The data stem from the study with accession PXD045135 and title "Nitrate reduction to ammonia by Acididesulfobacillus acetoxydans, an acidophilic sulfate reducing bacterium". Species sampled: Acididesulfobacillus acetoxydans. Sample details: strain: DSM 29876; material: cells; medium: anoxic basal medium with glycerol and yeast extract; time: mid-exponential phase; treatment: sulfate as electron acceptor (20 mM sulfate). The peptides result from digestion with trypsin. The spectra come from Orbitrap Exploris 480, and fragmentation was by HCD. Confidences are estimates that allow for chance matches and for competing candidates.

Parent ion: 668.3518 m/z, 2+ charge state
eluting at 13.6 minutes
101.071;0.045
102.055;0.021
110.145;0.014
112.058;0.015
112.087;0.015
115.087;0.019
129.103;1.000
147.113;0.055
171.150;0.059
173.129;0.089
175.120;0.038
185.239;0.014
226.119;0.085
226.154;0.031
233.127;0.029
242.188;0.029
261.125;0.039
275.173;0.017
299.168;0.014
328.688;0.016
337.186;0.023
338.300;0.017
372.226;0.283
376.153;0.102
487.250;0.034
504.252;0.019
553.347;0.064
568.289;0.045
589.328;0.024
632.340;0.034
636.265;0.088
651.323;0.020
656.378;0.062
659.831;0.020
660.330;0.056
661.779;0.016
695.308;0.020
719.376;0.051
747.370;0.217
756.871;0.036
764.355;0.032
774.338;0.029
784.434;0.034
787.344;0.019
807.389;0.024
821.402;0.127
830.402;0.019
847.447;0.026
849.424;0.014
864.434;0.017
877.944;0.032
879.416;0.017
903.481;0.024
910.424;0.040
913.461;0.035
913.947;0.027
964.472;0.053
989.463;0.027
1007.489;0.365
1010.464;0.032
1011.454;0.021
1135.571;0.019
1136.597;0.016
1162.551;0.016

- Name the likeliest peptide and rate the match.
  SLKPYPYDPQK
Est. probability: 99%

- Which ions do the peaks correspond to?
  y1-18 = 129.103 | y8 = 1007.489 | y3 = 372.226 | y6 = 747.370 | int. PYD = 376.153 | a2 = 173.129 | int. PYPYD = 636.265 | y1 = 147.113 | b8 = 964.472 | y9^2 = 568.289 | Q immonium = 101.071 | y7 = 910.424 | y4 = 487.250 | y8-18 = 989.463 | b5 = 589.328 | precursor-17^2 = 659.831 | y8^2 = 504.252 | y9 = 1135.571 | y2 = 275.173

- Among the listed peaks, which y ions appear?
  y1, y2, y3, y4, y6, y7, y8 and y9.